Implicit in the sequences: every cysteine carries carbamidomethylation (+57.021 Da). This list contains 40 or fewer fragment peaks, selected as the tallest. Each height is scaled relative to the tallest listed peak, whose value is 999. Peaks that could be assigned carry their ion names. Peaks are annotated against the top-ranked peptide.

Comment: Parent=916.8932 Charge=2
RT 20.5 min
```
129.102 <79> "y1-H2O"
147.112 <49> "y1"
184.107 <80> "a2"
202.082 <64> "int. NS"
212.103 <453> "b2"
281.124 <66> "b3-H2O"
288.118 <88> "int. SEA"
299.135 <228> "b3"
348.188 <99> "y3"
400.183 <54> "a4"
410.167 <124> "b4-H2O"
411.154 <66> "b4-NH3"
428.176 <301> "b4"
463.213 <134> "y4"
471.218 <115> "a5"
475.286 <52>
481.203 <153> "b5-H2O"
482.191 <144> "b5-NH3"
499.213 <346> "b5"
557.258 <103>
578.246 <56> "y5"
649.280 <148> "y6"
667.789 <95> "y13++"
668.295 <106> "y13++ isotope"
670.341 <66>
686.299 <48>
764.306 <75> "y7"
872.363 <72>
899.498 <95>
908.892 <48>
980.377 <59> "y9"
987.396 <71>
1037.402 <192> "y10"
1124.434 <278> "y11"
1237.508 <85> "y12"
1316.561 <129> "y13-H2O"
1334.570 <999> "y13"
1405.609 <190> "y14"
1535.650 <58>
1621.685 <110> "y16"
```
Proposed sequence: PNSEAPLSGSEDADDSNK - good, 90%
Formula: C72H113N21O35 | Precursor mass error: +0.6 ppm | Matched intensity: 89% | Bond coverage: 14 of 17 | Residues whose order the peaks leave open: P1-N2, S10-E11, S16-N17

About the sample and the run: Material from Mus musculus was analysed. The sample was digested using trypsin. Mass spectrometer: Q Exactive. Fragmentation method: HCD.